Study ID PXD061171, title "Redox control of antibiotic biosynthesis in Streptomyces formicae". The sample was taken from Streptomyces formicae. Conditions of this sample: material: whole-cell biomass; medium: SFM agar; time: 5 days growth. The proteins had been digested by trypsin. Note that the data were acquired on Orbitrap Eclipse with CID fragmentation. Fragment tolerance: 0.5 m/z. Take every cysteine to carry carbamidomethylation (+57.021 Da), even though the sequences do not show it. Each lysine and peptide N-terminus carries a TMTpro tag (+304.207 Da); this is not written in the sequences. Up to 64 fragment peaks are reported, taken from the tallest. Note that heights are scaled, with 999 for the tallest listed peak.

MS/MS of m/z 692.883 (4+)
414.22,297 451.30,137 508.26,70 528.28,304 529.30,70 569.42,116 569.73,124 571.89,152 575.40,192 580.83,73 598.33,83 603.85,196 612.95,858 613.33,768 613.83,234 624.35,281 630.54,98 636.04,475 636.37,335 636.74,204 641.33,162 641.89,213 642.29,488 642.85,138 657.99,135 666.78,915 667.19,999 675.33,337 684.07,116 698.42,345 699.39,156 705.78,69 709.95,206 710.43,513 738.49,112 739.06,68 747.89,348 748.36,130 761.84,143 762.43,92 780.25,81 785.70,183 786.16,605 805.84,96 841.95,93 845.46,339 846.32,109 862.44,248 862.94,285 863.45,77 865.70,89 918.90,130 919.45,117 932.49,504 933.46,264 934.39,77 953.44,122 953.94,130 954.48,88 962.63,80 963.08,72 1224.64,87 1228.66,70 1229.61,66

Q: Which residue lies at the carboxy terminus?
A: Arginine [R].

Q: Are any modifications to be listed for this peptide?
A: No modification to report.

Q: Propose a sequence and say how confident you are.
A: RHPDVQTTLGLSNISFGLNPAAR (99%)

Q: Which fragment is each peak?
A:
  414.22 y_4
  528.28 y_5
  641.33 y_6
  698.42 y_7
  845.46 y_8
  932.49 y_9
  598.33 b_2
  761.84 b_11++
  508.26 b_11+++
  862.94 b_13++
  918.90 b_14++
  613.33 b_14+++
  962.63 b_15++
  642.29 b_15+++
  710.43 b_17+++
  747.89 b_18+++
  1228.66 y_12-H2O
  529.30 y_5 isotope
  699.39 y_7 isotope
  846.32 y_8 isotope
  933.46 y_9 isotope

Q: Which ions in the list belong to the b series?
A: b2, b11, b13, b14, b15, b17 and b18.

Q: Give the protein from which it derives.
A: Methionine synthase (KY5_1460c, A0A291Q4M2), residues 561 to 583.

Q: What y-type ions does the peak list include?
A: y4, y5, y6, y7, y8 and y9.